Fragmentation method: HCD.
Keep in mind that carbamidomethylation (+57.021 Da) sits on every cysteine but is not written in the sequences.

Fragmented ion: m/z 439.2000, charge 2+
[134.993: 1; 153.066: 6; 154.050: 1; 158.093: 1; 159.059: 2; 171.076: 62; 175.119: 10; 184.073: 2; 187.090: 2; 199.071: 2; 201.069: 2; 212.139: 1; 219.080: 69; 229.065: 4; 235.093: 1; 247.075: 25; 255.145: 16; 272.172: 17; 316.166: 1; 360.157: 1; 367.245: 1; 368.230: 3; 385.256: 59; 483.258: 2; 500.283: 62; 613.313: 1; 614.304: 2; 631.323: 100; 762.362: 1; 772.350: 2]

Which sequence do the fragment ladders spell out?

Precursor neutral mass is 876.385 Da (m/z 439.2000, charge state 2+).

y ladder as read from the C-terminus, with water plus a proton (19.018) as the base:
y1 175.119: +156.101 = R
y2 272.172: +97.053 = P
y3 385.256: +113.084 = L/I
y4 500.283: +115.027 = D
y5 631.323: +131.040 = M
y6 762.362: +131.039 = M
Intact peptide (MH+) less the final y ion: 115.03 = D

The matching sequence is DMMDLPR, which has a calculated mass of 876.383 Da. The ladders do not distinguish L from I.

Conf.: high
Annotated peaks:
* 158.093 = y1-NH3
* 175.119 = y1
* 219.080 = a2
* 229.065 = b2-H2O
* 247.075 = b2
* 255.145 = y2-NH3
* 272.172 = y2
* 316.166 = y5++
* 360.157 = MDL internal
* 367.245 = y3-H2O
* 368.230 = y3-NH3
* 385.256 = y3
* 483.258 = y4-NH3
* 500.283 = y4
* 613.313 = y5-H2O
* 631.323 = y5
* 762.362 = y6